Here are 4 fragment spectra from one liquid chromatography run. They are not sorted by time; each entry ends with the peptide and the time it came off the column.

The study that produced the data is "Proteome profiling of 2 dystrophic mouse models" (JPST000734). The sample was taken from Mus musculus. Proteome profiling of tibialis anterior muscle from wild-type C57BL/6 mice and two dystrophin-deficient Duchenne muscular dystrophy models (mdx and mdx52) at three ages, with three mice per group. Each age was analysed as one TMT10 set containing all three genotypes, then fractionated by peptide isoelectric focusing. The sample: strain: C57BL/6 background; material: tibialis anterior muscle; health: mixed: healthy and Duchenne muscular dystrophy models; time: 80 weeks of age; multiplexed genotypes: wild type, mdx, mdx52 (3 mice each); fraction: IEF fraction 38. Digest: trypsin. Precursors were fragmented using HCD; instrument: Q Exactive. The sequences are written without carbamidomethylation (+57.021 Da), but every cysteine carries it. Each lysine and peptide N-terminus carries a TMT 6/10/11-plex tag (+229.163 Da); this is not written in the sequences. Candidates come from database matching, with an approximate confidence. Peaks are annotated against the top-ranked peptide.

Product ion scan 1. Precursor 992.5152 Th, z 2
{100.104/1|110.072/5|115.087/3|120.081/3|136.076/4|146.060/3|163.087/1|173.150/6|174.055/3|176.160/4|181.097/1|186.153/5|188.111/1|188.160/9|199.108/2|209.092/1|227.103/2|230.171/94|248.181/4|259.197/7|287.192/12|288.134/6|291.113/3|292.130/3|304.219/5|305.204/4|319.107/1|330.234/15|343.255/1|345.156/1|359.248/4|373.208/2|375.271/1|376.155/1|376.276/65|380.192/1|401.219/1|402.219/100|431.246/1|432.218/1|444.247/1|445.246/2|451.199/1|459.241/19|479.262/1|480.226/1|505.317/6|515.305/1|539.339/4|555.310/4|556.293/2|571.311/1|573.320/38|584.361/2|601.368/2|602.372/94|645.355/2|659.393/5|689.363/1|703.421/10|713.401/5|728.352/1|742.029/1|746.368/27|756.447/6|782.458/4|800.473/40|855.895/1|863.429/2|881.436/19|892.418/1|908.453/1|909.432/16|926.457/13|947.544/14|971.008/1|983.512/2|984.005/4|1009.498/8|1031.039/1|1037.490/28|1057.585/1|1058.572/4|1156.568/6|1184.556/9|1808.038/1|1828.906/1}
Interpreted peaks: b2 = 402.219 | y3 = 602.372 | intact tag = 230.171 | y1 = 376.276 | y5 = 800.473 | b7 = 1037.490 | b5 = 746.368 | a6 = 881.436 | b3 = 459.241 | b6 = 909.432 | y6 = 947.544 | b1 = 287.192 | y4 = 703.421 | b8 = 1184.556 | a7 = 1009.498 | a1 = 259.197 | y2 = 505.317 | a8 = 1156.568 | PW(kyn) internal = 288.134 | y7-NH3 = 1058.572 | imm(Y) = 136.076 | y5-H2O = 782.458 | y1-NH3 = 359.248 | prec-NH3²⁺ = 984.005 | YQ internal = 292.130 | imm(F) = 120.081 | PT internal = 199.108 | PE internal = 227.103 | y3-H2O = 584.361 | prec-H2O²⁺ = 983.512 | b4 = 556.293 | a3 = 431.246 | PE-H2O internal = 209.092 | PT-H2O internal = 181.097 | b5-H2O = 728.352 | y7-H2O = 1057.585 | GPW(kyn) internal = 345.156 | PW(kyn)Y internal = 451.199
ID: GDGPW(kyn)YQFPTPEK (prob. 90%)
RT: 48.5 min

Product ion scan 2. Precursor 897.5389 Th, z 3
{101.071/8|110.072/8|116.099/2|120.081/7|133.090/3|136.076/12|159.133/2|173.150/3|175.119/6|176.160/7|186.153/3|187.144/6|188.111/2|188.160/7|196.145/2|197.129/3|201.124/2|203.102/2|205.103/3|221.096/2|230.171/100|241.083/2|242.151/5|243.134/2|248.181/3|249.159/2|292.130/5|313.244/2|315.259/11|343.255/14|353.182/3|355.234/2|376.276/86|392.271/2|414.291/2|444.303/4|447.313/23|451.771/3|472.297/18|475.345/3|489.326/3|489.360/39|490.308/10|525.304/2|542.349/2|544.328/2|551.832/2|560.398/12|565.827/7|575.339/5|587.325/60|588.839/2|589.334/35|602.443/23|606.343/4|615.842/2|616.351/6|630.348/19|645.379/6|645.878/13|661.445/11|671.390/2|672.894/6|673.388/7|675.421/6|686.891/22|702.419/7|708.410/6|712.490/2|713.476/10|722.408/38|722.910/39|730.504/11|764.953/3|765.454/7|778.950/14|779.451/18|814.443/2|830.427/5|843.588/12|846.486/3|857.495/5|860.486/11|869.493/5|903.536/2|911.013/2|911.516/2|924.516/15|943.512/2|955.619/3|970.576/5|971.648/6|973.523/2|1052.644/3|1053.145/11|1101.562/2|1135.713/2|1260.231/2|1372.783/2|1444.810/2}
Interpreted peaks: intact tag = 230.171 | y1 = 376.276 | b3 = 587.325 | b9²⁺ 13C = 722.910 | y2 = 489.360 | b9²⁺ = 722.408 | y3 = 602.443 | b8²⁺ = 686.891 | b7²⁺ = 630.348 | b2 = 472.297 | b10²⁺ 13C = 779.451 | b12²⁺ = 924.516 | b10²⁺ = 778.950 | b1 = 343.255 | imm(Y) = 136.076 | y5 = 843.588 | b11²⁺ = 860.486 | y4 = 730.504 | a1 = 315.259 | y4-NH3 = 713.476 | imm(Q) = 101.071 | b6²⁺ = 565.827 | KEE internal = 616.351 | y6 = 971.648 | QI internal = 242.151 | YQ internal = 292.130 | a2 = 444.303 | y14²⁺ = 1052.644 | y4-H2O = 712.490 | GKE internal = 544.328 | EL internal = 243.134 | IQL internal = 355.234 | b8 = 1372.783
ID: LEN(deam)GKEELALYQIQLLK (prob. 99%)
RT: 56.9 min

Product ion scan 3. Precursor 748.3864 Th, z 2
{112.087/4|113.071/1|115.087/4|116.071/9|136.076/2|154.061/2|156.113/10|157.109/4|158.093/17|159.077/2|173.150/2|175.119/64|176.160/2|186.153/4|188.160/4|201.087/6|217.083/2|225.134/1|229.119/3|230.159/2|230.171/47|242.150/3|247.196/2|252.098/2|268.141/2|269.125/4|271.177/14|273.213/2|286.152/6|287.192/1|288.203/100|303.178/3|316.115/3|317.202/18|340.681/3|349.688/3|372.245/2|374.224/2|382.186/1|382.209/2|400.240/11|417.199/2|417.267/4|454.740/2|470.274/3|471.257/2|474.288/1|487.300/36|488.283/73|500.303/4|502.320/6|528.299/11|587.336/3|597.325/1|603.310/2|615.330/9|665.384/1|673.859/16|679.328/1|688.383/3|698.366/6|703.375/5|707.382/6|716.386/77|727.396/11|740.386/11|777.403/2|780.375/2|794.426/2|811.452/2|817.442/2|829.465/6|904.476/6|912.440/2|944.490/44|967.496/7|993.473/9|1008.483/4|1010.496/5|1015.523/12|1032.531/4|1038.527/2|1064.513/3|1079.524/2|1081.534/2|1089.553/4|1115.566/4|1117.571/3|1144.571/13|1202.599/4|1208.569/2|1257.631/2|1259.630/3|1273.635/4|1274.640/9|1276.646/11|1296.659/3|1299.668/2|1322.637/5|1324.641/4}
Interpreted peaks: y2 = 288.203 | prec-CH4SO²⁺ = 716.386 | y4 = 488.283 | y1 = 175.119 | intact tag = 230.171 | b7-CH4SO = 944.490 | b1 = 317.202 | y1-NH3 = 158.093 | y2-NH3 = 271.177 | b9-CH4SO = 1144.571 | b8-CH4SO = 1015.523 | b3-CH4SO = 528.299 | b2-CH4SO = 400.240 | b4-CH4SO = 615.330 | b6-CH4SO = 829.465 | y8 = 904.476 | AE internal = 201.087 | imm(R-NH3) = 112.087 | y9 = 1032.531 | b7 = 1008.483 | y1-H2O = 157.109 | y10-CH4SO = 1115.566 | y4-H2O = 470.274 | LD internal = 229.119 | DAE internal = 316.115 | y4-NH3 = 471.257 | y5 = 603.310 | b9 = 1208.569 | b5 = 780.375 | b8 = 1079.524 | y7 = 817.442 | STLD internal = 417.199 | b4 = 679.328
ID: SM(ox)QSTLDAEIR (prob. 99%)
RT: 29.2 min

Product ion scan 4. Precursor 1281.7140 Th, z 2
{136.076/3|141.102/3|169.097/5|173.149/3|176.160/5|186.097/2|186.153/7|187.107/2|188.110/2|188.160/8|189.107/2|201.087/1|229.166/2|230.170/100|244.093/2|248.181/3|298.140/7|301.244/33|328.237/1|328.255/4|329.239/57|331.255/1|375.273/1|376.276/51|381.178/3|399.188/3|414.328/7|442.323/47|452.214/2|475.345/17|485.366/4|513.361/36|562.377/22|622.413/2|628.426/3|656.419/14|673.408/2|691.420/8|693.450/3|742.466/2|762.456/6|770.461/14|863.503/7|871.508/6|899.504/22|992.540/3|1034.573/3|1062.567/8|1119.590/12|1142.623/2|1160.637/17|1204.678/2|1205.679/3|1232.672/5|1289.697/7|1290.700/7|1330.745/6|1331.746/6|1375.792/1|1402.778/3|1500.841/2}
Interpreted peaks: intact tag = 230.170 | b1 = 329.239 | y1 = 376.276 | b2 = 442.323 | b3 = 513.361 | a1 = 301.244 | y3 = 562.377 | b6 = 899.504 | y9 = 1160.637 | y2 = 475.345 | b4 = 656.419 | b5 = 770.461 | b8 = 1119.590 | b7 = 1062.567 | y4 = 691.420 | b10 13C = 1290.700 | b10 = 1289.697 | PAE internal = 298.140 | y6 = 863.503 | a2 = 414.328 | a6 = 871.508 | y11 13C = 1331.746 | y5 = 762.456 | y11 = 1330.745 | PA internal = 169.097 | b9 = 1232.672 | a3 = 485.366 | b11 = 1402.778 | imm(Y) = 136.076 | y7 = 992.540 | a4 = 628.426 | PA-CO internal = 141.102 | a7 = 1034.573 | a9 13C = 1205.679 | PAET internal = 399.188 | a9 = 1204.678 | y9-H2O = 1142.623 | y4-H2O = 673.408 | y13 = 1500.841 | a5 = 742.466 | NE internal = 244.093 | SV internal = 187.107 | AE internal = 201.087
ID: VLAE(me)NEYGIGLPAETAESVK (prob. 90%)
RT: 54.9 min